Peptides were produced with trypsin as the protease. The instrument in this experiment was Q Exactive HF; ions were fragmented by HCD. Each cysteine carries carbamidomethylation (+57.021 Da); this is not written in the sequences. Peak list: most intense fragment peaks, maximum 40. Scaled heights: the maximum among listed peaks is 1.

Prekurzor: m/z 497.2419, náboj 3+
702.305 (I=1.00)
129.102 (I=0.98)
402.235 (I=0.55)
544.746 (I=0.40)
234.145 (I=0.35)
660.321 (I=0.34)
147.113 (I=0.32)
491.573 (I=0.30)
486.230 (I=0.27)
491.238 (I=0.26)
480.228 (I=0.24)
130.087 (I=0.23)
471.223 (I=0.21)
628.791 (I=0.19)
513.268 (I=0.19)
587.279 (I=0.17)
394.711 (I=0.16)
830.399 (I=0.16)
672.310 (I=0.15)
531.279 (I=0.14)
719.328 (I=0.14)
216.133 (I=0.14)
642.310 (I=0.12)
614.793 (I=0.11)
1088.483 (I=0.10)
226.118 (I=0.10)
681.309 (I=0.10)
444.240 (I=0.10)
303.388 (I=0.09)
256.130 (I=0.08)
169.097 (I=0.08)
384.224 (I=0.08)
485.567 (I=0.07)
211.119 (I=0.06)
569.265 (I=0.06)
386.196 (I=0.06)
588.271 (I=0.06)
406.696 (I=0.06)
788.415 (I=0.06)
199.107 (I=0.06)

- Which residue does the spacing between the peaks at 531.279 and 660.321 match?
  Observed difference: 129.042. Matching residue: glutamate (E). Residue mass: 129.043.

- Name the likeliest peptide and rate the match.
  AREETDKEEPASK
Confidence in the match: 99%

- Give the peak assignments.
    129.102 y1-H2O
  130.087 y1-NH3
  147.113 y1
  169.097 int. PA
  211.119 b2-NH3
  216.133 y2-H2O
  234.145 y2
  256.130 int. PAS
  384.224 y4-H2O
  386.196 y7-NH3++
  394.711 y7++
  402.235 y4
  406.696 b7-H2O++
  471.223 b8-H2O++
  480.228 b8++
  486.230 b4
  491.238 precursor-H2O+++
  491.573 precursor-H2O+++ M+1
  513.268 y5-H2O
  531.279 y5
  544.746 b9++
  569.265 b5-H2O
  587.279 b5
  628.791 b11++
  642.310 y6-H2O
  660.321 y6
  672.310 b12++
  702.305 b6
  788.415 y7
  830.399 b7
  1088.483 b9

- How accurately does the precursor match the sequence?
  Theoretical m/z 497.2425; mass error -1.2 ppm.

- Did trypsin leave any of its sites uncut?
  Cleavage did not occur after R2 and K7; the total is 2.